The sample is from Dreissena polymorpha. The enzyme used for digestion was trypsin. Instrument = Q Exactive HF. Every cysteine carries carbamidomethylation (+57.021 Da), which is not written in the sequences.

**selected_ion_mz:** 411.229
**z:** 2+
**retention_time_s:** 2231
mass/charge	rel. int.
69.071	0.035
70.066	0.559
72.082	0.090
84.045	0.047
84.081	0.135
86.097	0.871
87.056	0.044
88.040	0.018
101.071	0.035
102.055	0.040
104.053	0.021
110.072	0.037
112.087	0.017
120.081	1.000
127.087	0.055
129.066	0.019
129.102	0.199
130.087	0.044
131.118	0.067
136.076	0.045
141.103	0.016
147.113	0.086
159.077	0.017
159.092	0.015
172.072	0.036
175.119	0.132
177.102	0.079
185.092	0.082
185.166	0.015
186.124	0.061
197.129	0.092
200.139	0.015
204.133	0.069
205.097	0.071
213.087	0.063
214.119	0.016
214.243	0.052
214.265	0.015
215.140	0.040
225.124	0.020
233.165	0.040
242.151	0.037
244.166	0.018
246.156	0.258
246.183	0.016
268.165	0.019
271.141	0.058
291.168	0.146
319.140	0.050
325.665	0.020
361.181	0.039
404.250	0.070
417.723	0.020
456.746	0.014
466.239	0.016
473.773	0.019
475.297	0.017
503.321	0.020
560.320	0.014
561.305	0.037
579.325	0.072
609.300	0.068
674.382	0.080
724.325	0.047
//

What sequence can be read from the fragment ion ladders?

The uncharged mass of the precursor at m/z 411.229 (2+) is 820.443 Da.

y ions read from the C-terminal end; the starting point is water plus a proton (19.018):
y1 147.113: +128.095 = K
y2 204.133: +57.020 = G
y3 291.168: +87.035 = S
y4 404.250: +113.082 = L/I
y5 503.321: +99.071 = V
y7 674.382: +171.061 = a gap (could be G + N, in either order)
Intact peptide (MH+) less the final y ion: 147.07 = F

The b ions, taken from the N-terminus, build up from a proton (1.007):
b2 205.097: +204.090 = a gap (could be F + G, in either order)
b3 319.140: +114.043 = N

Across the two ladders, b 205.097 to the complement of y 674.382: 57.02 = G

So the match is FGNVLSGK, and its mass works out to 820.444 Da. Note that the steps do not separate L from I.

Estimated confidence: almost certain, 99%
Fragment annotation: 120.081 [Imm-F], 86.097 [Imm-L/I], 129.102 [y1-H2O], 291.168 [y3], 84.081 [Imm-K-NH3], 72.082 [Imm-V], 147.113 [y1], 674.382 [y7], 177.102 [a2], 205.097 [b2], 404.250 [y4], 204.133 [y2], 186.124 [y2-H2O], 271.141 [int. GNV], 319.140 [b3], 130.087 [y1-NH3], 87.056 [Imm-N], 172.072 [int. GN], 503.321 [y5], 214.119 [int. NV]